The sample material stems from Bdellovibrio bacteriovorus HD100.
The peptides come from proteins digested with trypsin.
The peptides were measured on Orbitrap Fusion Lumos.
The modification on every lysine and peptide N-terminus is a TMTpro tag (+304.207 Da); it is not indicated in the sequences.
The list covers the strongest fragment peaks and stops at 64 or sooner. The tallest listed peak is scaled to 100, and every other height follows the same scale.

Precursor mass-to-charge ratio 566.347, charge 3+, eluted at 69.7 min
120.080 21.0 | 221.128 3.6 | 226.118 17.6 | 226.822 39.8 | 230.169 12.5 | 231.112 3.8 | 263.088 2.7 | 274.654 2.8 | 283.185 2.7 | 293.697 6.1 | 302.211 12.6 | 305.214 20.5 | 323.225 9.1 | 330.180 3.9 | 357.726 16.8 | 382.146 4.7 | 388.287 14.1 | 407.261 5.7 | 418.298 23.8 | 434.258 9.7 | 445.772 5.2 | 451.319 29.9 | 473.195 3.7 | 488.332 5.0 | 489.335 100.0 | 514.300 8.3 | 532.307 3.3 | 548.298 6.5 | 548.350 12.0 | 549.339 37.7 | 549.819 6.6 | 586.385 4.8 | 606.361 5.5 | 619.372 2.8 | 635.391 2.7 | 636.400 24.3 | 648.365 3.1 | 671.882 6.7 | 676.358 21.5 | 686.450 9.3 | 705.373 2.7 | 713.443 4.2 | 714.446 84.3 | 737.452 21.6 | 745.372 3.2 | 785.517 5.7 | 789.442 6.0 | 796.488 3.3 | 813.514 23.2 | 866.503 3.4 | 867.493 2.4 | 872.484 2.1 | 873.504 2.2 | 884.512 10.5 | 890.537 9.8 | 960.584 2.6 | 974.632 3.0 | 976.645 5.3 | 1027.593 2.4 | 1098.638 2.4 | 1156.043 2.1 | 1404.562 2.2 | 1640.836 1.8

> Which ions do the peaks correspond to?
y1 451.319 | y2 2+ 283.185 | y3 636.400 | y4 737.452 | y5 884.512 | b1 418.298 | b2 489.335 | b3 586.385 | b4 714.446 | b5 813.514 | b6 960.584 | y3-NH3 619.372 | y5-H2O 866.503 | y5-NH3 867.493 | b5-NH3 796.488 | a4 686.450 | a5 785.517 | int PQ 226.118 | imm F 120.080 | tag ion 305.214

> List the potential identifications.
LAPQVFTANK, confident, 99%

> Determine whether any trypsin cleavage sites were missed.
No missed sites.